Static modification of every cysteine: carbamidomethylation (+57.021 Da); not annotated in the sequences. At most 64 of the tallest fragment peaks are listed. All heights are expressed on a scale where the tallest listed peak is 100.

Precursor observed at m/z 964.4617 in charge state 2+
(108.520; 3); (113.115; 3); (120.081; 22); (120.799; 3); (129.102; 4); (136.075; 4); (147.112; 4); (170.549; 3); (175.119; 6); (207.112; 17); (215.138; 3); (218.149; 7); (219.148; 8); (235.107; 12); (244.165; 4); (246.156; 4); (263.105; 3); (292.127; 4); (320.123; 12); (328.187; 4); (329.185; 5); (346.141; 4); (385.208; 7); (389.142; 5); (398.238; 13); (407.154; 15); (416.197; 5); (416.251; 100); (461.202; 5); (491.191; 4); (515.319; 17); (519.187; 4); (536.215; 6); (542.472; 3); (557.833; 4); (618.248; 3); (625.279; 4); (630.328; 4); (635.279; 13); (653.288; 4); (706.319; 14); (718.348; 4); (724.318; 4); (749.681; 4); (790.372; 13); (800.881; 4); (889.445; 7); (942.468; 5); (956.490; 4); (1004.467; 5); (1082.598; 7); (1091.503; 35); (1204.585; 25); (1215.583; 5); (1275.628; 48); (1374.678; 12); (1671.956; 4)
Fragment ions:
m/z 147.11: y1 +K
m/z 218.15: y2 +A
m/z 416.25: y4 +PT
m/z 515.32: y5 +V
m/z 790.37: y7 +CD
m/z 889.45: y8 +V
m/z 1004.47: y9 +D
m/z 1091.50: y10 +S
m/z 1204.59: y11 +L
m/z 1275.63: y12 +A
m/z 1374.68: y13 +V
m/z 235.11: b2 +SF
m/z 292.13: b3 +G
m/z 407.15: b4 +D
m/z 653.29: b6 +FV
m/z 724.32: b7 +A
m/z 129.10: y1-H2O
m/z 398.24: y4-H2O
m/z 389.14: b4-H2O
m/z 536.22: b5-H2O
m/z 635.28: b6-H2O
m/z 706.32: b7-H2O
m/z 207.11: a2
m/z 320.12: int FGD
m/z 120.08: Imm-F
Top hit: SFGDFVALSDVCDVPTAK
Match probability: 0.99
Modifications: only the fixed ones
Formula: C85H130N20O29S
Monoisotopic mass: 1926.9033 Da
Precursor error: +2.9 ppm
Matched intensity: 75%
Bond coverage: 14 of 17
Protein match: Bifunctional purine biosynthesis protein ATIC (ATIC, P31939)
Location: 314-331
Observed mass: 1926.909 Da

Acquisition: Sample: Homo sapiens. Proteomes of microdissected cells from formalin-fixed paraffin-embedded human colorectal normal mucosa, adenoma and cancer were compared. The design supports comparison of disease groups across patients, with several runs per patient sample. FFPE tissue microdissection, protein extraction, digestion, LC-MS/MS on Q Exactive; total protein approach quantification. Sample conditions: material: colorectal tissue, microdissected cells (FFPE); clinical group: cancer. These are HCD spectra.